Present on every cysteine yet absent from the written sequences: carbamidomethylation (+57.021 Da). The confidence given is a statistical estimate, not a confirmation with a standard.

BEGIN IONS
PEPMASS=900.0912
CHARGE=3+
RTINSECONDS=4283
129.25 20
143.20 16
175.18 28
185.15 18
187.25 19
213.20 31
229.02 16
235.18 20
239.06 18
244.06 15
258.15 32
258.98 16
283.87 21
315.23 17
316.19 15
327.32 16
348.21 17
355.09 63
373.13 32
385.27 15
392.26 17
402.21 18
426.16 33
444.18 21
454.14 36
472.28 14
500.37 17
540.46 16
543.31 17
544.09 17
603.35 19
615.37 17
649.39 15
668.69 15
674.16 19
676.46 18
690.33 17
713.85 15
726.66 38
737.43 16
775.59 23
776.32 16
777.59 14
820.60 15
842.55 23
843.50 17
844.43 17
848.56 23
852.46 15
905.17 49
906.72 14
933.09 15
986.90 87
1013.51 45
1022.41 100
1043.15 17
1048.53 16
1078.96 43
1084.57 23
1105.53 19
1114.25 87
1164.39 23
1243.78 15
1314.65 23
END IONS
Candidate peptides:
- EGADVAIAYLDEHDDATHTASLVER, 99%
Error: -0.0 ppm; Matched intensity: 56%; Cleavages seen: 15 of 24; From protein: Short-chain dehydrogenase/reductase SDR (MSMEI_1739, I7G4W0); Taxon: Mycolicibacterium smegmatis; Measured neutral mass: 2697.252 Da
Peak identities:
* 175.18 = y1
* 603.35 = y5
* 775.59 = y7
* 1013.51 = y9
* 1084.57 = y10
* 1314.65 = y12
* 726.66 = y13++
* 848.56 = y15++
* 905.17 = y16++
* 986.90 = y17++
* 1022.41 = y18++
* 1078.96 = y19++
* 1114.25 = y20++
* 776.32 = y21+++
* 258.15 = b3
* 373.13 = b4
* 472.28 = b5
* 543.31 = b6
* 1048.53 = b20++
* 385.27 = y3-H2O
* 355.09 = b4-H2O
* 454.14 = b5-H2O
* 615.37 = b12-H2O++
* 444.18 = a5
* 187.25 = b4++ or b2

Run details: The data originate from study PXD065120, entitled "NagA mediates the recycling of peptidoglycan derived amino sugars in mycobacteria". The biological material was derived from Mycolicibacterium smegmatis. Conditions of this sample: material: whole cells; medium: Middlebrook 7H9; time: mid-exponential phase (OD600 0.8); genotype: wild type. The peptides come from proteins digested with trypsin. Mass spectrometer used: Orbitrap Fusion. Fragments were measured at unit resolution, so match them within 0.5 m/z.